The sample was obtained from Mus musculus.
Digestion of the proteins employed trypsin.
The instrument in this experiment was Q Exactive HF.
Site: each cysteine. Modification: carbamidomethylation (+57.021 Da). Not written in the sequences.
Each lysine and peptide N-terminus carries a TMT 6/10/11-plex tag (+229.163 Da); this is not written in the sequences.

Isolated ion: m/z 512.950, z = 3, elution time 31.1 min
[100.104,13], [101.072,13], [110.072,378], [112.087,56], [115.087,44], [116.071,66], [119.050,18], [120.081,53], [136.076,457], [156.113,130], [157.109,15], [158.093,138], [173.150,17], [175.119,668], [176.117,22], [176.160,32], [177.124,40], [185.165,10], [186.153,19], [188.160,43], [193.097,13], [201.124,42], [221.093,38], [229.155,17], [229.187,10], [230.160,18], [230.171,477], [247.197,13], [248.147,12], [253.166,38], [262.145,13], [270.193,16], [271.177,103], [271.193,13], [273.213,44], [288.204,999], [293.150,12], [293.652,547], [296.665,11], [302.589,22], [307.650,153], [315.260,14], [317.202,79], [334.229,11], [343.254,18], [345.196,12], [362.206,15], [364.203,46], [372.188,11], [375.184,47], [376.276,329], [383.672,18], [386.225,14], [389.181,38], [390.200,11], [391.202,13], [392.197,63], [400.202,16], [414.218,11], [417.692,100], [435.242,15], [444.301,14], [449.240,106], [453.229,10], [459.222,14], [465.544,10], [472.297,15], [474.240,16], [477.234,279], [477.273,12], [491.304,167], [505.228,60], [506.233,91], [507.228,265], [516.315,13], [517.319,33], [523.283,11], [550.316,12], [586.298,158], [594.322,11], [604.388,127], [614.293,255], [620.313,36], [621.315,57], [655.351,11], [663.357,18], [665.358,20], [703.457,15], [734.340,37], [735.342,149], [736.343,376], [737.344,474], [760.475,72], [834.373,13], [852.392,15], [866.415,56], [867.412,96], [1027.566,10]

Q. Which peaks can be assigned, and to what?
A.
  376.276 y1 +K
  491.304 y2 +D
  604.388 y3 +I
  703.457 y4 +V
  760.475 y5 +G
  317.202 b1 +S
  477.234 b2 +C
  614.293 b3 +H
  307.650 b3 2+
  389.181 b4 2+ +Y
  834.373 b5 +G
  417.692 b5 2+
  459.222 b2-H2O
  449.240 a2
  586.298 a3
  110.072 H immonium
  136.076 Y immonium
  230.171 whole tag

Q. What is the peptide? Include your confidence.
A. SCHYGVIDK - 99%

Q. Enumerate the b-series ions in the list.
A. b1, b2, b3, b4 and b5.

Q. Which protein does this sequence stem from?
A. Motile sperm domain-containing protein 1 (Mospd1, Q8VEL0), residues 86 to 94.

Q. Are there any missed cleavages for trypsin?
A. None.

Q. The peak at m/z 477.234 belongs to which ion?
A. The annotation at m/z 477.234 is b2, which stands for the first 2 residues (SC), charge 1+.